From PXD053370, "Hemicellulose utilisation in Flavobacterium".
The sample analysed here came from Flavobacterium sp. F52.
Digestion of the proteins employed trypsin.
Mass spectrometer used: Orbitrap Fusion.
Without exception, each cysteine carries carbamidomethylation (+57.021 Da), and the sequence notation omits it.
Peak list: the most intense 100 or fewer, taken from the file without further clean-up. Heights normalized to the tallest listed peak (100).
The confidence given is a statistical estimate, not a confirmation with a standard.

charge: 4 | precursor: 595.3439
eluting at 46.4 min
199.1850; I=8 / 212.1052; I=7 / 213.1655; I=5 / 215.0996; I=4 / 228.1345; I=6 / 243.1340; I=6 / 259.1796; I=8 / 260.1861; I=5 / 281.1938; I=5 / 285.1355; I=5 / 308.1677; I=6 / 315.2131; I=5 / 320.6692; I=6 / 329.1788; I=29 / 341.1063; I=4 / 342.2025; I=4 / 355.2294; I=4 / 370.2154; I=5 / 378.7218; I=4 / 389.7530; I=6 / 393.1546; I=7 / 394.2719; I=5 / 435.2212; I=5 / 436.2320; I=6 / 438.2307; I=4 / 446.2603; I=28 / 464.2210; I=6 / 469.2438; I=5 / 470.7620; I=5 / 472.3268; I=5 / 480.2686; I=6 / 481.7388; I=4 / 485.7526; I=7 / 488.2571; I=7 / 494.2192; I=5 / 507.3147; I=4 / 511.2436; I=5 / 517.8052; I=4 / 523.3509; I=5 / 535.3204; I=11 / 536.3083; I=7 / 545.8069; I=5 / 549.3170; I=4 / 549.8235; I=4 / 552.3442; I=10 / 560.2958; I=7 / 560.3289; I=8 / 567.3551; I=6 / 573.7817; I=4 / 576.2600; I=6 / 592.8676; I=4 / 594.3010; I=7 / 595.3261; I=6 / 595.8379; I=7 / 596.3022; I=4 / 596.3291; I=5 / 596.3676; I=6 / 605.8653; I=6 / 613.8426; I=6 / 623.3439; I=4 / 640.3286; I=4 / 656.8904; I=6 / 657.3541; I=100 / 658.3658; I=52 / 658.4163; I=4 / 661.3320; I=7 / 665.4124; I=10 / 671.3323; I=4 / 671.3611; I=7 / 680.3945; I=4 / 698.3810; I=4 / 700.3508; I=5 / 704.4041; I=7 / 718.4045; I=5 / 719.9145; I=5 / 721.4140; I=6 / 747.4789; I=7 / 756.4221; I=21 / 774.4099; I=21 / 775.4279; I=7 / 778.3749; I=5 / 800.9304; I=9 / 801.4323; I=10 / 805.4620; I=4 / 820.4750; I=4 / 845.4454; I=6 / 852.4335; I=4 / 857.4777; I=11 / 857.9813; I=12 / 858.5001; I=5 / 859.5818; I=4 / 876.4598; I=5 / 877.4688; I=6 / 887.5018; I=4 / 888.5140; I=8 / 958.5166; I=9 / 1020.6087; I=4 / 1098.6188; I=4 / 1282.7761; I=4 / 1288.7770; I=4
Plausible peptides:
* VLEPLIIFIRDEIAVPNIGEK (almost certain)
Modified residues: none
Calculated monoisotopic mass: 2377.3621 Da
Explained intensity: 35%
Backbone bonds with an ion: 9 of 20
Fragment assignments: 657.3541 y6, 329.1788 y6^2, 446.2603 y4, 756.4221 y7, 857.9813 y15^2 iso1, 857.4777 y15^2, 552.3442 b5, 665.4124 b6, 801.4323 y14^2 iso1, 800.9304 y14^2, 560.2958 y5, 320.6692 y6-NH3^2, 718.4045 y13-H2O^2, 719.9145 b12^2, 342.2025 b3, 378.7218 y7^2, 640.3286 y6-NH3